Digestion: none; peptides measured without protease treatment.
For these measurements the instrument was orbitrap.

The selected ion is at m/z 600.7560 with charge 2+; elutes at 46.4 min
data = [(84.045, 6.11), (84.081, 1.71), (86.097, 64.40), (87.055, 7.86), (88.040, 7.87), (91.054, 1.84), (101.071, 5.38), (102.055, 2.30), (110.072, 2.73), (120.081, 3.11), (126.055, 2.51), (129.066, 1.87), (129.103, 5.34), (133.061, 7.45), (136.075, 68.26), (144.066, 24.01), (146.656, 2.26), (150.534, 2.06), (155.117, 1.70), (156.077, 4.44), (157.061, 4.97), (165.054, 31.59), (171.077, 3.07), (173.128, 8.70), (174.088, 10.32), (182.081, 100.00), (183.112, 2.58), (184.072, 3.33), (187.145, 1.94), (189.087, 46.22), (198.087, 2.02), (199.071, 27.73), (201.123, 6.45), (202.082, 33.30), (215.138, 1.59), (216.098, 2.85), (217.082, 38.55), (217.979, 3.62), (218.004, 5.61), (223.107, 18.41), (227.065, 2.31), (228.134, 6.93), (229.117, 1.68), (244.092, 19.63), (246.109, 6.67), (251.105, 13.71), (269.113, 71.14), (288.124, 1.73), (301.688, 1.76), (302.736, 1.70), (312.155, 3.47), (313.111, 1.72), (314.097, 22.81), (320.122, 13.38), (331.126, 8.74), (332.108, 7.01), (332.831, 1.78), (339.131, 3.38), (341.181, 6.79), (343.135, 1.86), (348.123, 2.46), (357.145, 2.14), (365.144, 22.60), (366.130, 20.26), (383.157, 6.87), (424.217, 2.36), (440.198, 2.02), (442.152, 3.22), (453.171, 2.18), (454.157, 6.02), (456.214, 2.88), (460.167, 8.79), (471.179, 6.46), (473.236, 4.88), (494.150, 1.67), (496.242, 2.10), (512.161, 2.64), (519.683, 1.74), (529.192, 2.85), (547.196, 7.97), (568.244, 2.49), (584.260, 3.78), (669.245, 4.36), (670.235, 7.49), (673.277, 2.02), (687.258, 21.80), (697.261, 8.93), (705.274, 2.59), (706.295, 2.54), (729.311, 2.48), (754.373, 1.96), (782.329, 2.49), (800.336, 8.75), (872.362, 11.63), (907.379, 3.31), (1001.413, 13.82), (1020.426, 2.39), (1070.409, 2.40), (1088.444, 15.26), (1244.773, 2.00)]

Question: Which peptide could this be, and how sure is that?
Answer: DTDQSGTINSY, probability 99%

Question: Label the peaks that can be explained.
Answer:
imm. Q-NH3	84.045
imm. L/I	86.097
imm. N	87.055
a(1)	88.040
imm. Q	101.071
imm. Y	136.075
int(NS-CO)	174.088
y(1)	182.081
int(NS-H2O)	184.072
int(TI-CO)	187.145
a(2)	189.087
int(QS-H2O)	198.087
b(2)-H2O	199.071
int(NS)	202.082
int(TI)	215.138
int(QS)	216.098
b(2)	217.082
int(IN)	228.134
int(DQ)	244.092
int(SGT)	246.109
y(2)-H2O	251.105
y(2)	269.113
int(DQS-H2O)	313.111
b(3)-H2O	314.097
int(DQS)	331.126
b(3)	332.108
y(3)-H2O	365.144
y(3)-NH3	366.130
y(3)	383.157
b(4)-H2O	442.152
b(4)	460.167
y(4)	496.242
b(5)-H2O	529.192
b(5)	547.196
b(7)-H2O	687.258
b(7)	705.274
b(8)-H2O	800.336
b(10)-H2O	1001.413